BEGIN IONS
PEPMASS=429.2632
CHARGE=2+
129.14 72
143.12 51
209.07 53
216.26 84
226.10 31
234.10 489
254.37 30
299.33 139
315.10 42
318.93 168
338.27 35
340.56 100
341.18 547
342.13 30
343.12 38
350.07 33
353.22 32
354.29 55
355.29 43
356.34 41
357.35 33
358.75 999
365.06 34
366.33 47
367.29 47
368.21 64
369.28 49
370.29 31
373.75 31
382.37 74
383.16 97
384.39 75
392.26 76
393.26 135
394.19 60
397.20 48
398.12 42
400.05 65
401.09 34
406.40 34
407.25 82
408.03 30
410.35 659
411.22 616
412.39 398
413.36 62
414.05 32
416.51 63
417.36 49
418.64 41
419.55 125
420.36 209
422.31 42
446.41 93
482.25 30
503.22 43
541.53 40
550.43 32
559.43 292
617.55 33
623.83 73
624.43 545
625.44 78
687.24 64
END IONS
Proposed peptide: [Carbamidomethyl]-LKIPDSK (0.85)
Calculated mass: 856.5018 Da | Precursor mass error: +11.7 ppm | Explained intensity: 25% | Bonds covered: 3 of 6 | Protein: U8 snoRNA-decapping enzyme (Nudt16, Q6P3D0) | Position in protein: 189-195 | Species: Mus musculus | Neutral mass: 856.512 Da | Residues the ladder does not order: L1-K2, P4-D5, S6-K7
Peak labels: 143.12 is a1 | 216.26 is y2-18 | 234.10 is y2 | 299.33 is b2 | 420.36 is p-18^2+ | 446.41 is y4 | 559.43 is y5 | 624.43 is b5 | 625.44 is b5 M+1

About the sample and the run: The sample was sourced from Mus musculus. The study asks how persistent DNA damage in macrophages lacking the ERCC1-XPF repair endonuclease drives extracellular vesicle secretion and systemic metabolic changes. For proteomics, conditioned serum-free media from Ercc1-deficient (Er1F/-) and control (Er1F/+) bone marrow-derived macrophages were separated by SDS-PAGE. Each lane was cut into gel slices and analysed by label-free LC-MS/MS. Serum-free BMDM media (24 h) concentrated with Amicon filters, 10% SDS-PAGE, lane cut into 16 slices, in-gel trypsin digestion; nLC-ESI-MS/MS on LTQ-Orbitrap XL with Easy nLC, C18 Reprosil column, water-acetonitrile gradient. Sample conditions: run type: fraction series; material: bone marrow-derived macrophage conditioned medium; medium: serum-free medium; time: 24 hours culture; extract: SDS-PAGE gel slices, in-gel trypsin digest. Digestion enzyme: trypsin. Fragment masses are of low resolution, good to about 0.5 m/z.